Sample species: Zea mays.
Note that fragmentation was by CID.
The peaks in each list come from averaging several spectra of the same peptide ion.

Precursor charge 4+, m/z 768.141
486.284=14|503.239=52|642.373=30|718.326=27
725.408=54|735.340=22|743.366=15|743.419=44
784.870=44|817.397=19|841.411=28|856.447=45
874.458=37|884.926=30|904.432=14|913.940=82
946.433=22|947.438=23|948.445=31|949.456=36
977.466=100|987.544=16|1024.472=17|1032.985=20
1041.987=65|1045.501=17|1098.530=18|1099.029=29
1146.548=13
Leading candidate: ILTSAGVTMIEGAGSLVDAHTVEVSQPDGSK
Probability correct: 99%
Close rivals: none in contention
Calculated monoisotopic mass: 3068.5336 Da
Share of listed intensity explained: 84%
Cleavages seen: 17 of 30
Peak assignments:
- 503.24: y5
- 718.33: y7
- 817.40: y8
- 946.43: y9
- 1045.50: y10
- 1146.55: y11
- 735.34: y14(2+)
- 784.87: y15(2+)
- 841.41: y16(2+)
- 884.93: y17(2+)
- 977.47: y20(2+)
- 1041.99: y21(2+)
- 1098.53: y22(2+)
- 948.45: y29(3+)
- 486.28: b5
- 642.37: b7
- 743.42: b8
- 874.46: b9
- 987.54: b10
- 904.43: y18-H2O(2+)
- 1032.99: y21-H2O(2+)
- 725.41: b8-H2O
- 856.45: b9-H2O
- 947.44: y9 M+1
- 1099.03: y22(2+) M+1